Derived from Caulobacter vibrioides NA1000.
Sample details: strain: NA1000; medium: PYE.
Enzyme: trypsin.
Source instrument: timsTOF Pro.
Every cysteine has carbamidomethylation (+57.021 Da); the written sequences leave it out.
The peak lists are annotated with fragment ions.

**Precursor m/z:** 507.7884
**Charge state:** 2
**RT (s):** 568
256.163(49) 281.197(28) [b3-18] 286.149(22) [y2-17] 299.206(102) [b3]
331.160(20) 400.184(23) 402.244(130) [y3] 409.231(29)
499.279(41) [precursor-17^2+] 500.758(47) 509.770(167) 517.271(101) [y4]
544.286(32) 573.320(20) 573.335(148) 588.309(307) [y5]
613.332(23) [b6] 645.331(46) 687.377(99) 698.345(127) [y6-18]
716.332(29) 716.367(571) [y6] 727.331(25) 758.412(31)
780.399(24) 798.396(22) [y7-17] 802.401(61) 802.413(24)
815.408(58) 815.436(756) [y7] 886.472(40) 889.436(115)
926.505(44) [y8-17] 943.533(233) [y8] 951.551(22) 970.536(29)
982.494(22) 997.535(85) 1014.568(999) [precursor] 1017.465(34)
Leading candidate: AKVQADVQR
Chance of being right: 99%
Mods: none | Calculated monoisotopic mass: 1013.5618 Da | Mass error: +0.4 ppm | Matched intensity: 73% | Organism: Caulobacter vibrioides
Likely co-fragmented peptide: KGALTGPSQR (2+), giving 544.286 = y5, 645.331 = y6, 758.412 = y7, 886.472 = y9